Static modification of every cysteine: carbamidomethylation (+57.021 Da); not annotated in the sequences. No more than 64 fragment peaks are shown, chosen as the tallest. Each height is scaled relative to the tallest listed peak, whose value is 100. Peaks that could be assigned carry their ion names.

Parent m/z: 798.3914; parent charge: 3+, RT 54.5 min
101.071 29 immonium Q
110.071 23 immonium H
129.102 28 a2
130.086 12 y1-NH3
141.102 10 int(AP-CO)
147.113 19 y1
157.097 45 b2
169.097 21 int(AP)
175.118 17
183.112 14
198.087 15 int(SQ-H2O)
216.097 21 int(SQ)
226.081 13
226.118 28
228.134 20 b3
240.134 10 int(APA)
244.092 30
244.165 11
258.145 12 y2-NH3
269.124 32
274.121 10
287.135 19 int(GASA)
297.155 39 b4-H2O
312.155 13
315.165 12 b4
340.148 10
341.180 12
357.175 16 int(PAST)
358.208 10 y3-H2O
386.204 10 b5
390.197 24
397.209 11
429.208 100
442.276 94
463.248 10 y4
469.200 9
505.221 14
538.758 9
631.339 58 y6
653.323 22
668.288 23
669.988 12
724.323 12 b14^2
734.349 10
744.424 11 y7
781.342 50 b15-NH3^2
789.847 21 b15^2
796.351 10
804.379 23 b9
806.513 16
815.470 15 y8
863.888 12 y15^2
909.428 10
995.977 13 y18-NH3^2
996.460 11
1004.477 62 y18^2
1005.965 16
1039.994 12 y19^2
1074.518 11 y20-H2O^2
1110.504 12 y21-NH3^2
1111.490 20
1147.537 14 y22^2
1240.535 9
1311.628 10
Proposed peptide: VGASAPAIDYHSQQMALPASTQK with a sodium ion in place of a proton (+21.982 Da); the site is not settled (prob. 90%)

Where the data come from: Cleaved with trypsin. Fragment spectra were generated by HCD and measured on Q Exactive HF.